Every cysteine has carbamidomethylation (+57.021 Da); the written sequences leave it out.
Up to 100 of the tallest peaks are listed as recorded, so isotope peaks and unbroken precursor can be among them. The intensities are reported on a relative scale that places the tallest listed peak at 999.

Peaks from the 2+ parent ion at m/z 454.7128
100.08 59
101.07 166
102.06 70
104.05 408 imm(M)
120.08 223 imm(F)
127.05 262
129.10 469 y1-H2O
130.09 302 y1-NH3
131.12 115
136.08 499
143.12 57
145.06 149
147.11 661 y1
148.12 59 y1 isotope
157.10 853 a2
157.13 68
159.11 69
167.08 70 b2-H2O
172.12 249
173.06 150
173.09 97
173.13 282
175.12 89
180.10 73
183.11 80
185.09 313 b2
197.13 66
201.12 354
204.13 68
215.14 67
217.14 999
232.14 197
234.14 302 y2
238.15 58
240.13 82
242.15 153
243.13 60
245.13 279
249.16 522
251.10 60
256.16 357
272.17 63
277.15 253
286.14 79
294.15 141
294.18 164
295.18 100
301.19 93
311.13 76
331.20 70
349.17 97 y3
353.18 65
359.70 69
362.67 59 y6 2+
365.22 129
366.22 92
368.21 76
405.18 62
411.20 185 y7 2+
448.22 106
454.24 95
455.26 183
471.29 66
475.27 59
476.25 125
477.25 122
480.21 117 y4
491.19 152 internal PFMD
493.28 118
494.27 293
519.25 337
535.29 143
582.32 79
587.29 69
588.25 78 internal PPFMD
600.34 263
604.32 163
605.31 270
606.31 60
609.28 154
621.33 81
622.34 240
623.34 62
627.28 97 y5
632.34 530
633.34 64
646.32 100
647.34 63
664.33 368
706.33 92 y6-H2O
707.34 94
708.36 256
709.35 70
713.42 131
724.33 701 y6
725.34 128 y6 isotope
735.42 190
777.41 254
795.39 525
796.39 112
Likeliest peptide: SPPFMDSK
Confidence: 0.99
Formula: C40H61N9O13S
Intensity explained: 29%
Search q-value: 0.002
Precursor neutral mass: 907.411 Da
Stretches of unproven order: none

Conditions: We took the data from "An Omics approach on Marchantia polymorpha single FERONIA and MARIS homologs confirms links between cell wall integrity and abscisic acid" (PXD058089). Sample: Marchantia polymorpha. Proteolysis: trypsin. MS instrument: Q Exactive Plus | fragmentation: HCD.